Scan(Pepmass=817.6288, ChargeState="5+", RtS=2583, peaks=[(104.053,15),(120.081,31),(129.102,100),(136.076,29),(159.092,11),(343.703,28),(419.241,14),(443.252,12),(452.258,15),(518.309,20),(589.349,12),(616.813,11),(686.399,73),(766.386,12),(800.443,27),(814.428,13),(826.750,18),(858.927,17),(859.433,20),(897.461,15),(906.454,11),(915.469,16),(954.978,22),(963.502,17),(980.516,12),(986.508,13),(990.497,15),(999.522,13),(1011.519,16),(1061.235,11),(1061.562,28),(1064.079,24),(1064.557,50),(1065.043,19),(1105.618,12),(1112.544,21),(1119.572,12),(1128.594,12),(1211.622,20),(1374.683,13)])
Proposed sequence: KNLFANKSPEGSEQWLKPWVELKYFTYNPAVFPR
Confidence: 90%
Molecular formula: C195H283N47O50
Calculated mass: 4083.1047 Da
Cleavages seen: 12 of 33
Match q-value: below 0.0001
Measured neutral mass: 4083.108 Da
Peak assignments: y6+ (686.399), y9+ (1064.557), immonium F (120.081), immonium Y (136.076), y6++ (343.703), y7+ (800.443), y10+ (1211.622), y4+ (518.309), b15++ isotope (859.433), y8+ (963.502), b15++ (858.927), b16++ (915.469), b8++ (452.258), y3+ (419.241), y11+ (1374.683), y5+ (589.349), b8-H2O++ (443.252), immonium W (159.092), b16-H2O++ (906.454)

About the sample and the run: Sampled organism(s): Akkermansia muciniphila ATCC BAA-835. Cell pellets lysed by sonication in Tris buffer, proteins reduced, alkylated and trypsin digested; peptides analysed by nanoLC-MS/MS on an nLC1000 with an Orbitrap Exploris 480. Experimental condition: strain: MucT (ATCC BAA-835); material: cells; medium: basal medium; treatment: vehicle control; time: 21 h. The protease used was trypsin. The instrument in this experiment was Orbitrap Exploris 480; ions were fragmented by HCD.